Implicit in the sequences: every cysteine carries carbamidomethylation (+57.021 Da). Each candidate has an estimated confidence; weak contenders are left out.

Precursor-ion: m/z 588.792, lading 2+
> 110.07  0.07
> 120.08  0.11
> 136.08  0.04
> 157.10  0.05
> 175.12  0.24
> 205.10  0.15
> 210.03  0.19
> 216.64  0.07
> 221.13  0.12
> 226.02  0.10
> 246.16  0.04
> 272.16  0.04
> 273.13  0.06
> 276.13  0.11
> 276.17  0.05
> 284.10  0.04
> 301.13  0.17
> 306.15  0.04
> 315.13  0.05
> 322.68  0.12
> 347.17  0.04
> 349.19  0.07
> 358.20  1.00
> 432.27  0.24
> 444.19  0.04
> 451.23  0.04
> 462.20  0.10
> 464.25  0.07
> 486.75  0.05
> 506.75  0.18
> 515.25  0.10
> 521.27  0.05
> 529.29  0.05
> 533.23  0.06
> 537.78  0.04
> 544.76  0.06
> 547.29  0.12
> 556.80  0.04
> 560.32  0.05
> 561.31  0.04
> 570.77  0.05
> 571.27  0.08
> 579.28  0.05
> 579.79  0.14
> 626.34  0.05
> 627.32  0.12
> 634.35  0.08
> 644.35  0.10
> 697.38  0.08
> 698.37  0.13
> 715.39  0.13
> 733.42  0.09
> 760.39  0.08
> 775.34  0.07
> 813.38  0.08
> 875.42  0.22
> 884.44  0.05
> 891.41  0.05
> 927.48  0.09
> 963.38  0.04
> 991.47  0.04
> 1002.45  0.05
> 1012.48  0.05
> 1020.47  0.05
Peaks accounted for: [(175.12, "y1 +R"), (432.27, "y3 +TR"), (547.29, "y4 +D"), (644.35, "y5 +P"), (322.68, "y5++"), (715.39, "y6 +A"), (358.20, "y6++"), (451.23, "y8++ +AD"), (486.75, "y9++ +A"), (515.25, "y10++ +G"), (205.10, "b2 +FG"), (276.13, "b3 +A"), (347.17, "b4 +A"), (462.20, "b5 +D"), (533.23, "b6 +A"), (1002.45, "b10"), (529.29, "y4-H2O"), (626.34, "y5-H2O"), (627.32, "y5-NH3"), (697.38, "y6-H2O"), (698.37, "y6-NH3"), (349.19, "y6-H2O++"), (813.38, "y7-NH3"), (884.44, "y8-NH3"), (1012.48, "y10-NH3"), (506.75, "y10-NH3++"), (444.19, "b5-H2O"), (579.79, "parent-H2O++"), (315.13, "int(GAAD)"), (120.08, "F immonium")]
Interpretation: FGAADAPDTRR, high
Molecular formula: C49H77N17O17 | Calculated mass: 1175.5683 Da | Cleavages seen: 9 of 10 | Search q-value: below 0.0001 | Protein match: Phosphoribosylformylglycinamidine synthase subunit PurL (purL, P9WHL7) | Residues: 156-166 | Protein's organism: Mycobacterium tuberculosis | Neutral mass: 1175.569 Da | Residues whose order the peaks leave open: T9-R10

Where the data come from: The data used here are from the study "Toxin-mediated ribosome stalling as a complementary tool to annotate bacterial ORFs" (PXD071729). Taxonomy: Mycobacterium tuberculosis H37Rv. Peptides were generated by digestion with trypsin. Analysis was carried out on Orbitrap Eclipse.